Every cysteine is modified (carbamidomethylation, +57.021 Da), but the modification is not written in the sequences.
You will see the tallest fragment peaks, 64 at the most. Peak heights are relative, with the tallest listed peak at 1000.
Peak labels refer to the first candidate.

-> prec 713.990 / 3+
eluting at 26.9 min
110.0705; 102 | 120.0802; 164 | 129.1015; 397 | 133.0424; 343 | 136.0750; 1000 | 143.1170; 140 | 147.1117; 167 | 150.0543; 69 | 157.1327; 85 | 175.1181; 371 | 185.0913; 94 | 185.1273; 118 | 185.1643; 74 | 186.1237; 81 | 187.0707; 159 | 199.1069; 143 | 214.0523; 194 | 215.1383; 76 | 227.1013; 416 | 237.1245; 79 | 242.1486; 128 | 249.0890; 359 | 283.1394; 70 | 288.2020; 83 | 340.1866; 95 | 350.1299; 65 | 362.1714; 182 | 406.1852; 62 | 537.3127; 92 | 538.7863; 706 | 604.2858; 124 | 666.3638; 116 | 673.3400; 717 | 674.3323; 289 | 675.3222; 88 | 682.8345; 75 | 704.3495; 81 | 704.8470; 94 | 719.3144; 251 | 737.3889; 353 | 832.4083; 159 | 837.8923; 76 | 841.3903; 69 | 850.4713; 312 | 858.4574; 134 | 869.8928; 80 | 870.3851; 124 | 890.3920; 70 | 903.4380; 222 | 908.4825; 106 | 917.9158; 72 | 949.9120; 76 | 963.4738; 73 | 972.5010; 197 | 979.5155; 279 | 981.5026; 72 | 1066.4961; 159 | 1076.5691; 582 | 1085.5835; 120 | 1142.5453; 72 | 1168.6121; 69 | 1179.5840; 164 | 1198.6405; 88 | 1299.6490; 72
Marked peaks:
ion	m/z
y_1 +R	175.1181
y_3 +AC	406.1852
y_6 +PGL	673.3400
y_8 +GK	858.4574
y_9 +N	972.5010
y_10 +I	1085.5835
y_16(2+)	869.8928
y_17(2+) +C	949.9120
b_3 +AGI	242.1486
y_16-CH4SO(2+)	837.8923
imm C(cam)	133.0424
Putative peptide: AGICGSCAMM[Oxidation]INGKPGLACR
Match probability: 60%
Also possible: AGICGSCAM[Oxidation]MINGKPGLACR (30%)
Precursor neutral mass: 2138.948 Da
Another precursor seems to contribute: EGYPEIAEAYKR, 2+, precursor 713.35. Ions: b_2 187.0707, y_4 537.3127, y_6 737.3889, y_7 850.4713, y_8 979.5155, y_9 1076.5691

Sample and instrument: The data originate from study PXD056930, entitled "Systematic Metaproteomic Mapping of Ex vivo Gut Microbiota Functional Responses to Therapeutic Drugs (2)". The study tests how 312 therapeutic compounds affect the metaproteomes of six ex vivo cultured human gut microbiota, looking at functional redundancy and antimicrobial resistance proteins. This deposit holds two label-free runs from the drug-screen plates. Recorded for this sample: organism: human gut metagenome; material: feces (ex vivo cultured gut microbiota). Protein cleavage by trypsin. Acquisition: HCD on Orbitrap Exploris 480.